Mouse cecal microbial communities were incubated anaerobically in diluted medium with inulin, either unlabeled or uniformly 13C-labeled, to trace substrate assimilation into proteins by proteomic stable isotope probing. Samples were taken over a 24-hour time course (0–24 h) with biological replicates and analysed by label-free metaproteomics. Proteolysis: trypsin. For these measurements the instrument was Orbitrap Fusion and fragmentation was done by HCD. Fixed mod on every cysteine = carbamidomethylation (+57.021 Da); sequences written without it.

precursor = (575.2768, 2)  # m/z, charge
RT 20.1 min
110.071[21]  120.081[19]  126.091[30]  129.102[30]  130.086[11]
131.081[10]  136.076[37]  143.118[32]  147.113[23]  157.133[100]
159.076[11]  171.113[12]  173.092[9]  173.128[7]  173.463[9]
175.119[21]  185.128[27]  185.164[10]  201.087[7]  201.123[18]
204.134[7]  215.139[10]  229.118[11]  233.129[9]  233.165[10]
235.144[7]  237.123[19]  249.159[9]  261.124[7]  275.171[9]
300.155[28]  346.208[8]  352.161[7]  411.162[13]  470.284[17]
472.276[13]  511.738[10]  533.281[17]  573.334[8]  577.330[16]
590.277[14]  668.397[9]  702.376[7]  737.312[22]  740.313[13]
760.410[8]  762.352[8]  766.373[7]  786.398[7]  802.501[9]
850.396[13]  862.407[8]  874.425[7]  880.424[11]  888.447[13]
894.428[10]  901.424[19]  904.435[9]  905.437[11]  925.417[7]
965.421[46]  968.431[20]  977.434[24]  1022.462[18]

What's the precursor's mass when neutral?
1148.539 Da, obtained as 2 × (m/z − 1.00728).

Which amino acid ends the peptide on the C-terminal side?
K, lysine.

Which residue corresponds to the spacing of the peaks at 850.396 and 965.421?
Peak-to-peak difference 115.025; matches aspartate (D), residue mass 115.027.

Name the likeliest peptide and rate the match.
AIDLM(+15.99)DEAGAK - 0.99

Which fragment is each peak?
{"y1": 147.11, "y3": 275.17, "y4": 346.21, "y6": 590.28, "y7": 737.31, "y8": 850.40, "y9": 965.42, "b2": 185.13, "b3": 300.16, "y1-H2O": 129.10, "y1-NH3": 130.09, "y2-NH3": 201.12, "y8-CH4SO": 786.40, "y9-CH4SO": 901.42, "a2": 157.13}

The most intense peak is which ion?
m/z 157.133, ion a2, the first 2 residues (AI), charge 1+, minus CO.

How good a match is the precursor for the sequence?
The mass error is +0.6 ppm, as the calculated m/z is 575.2764.

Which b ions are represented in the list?
b2 and b3.

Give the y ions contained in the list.
y1, y3, y4, y6, y7, y8 and y9.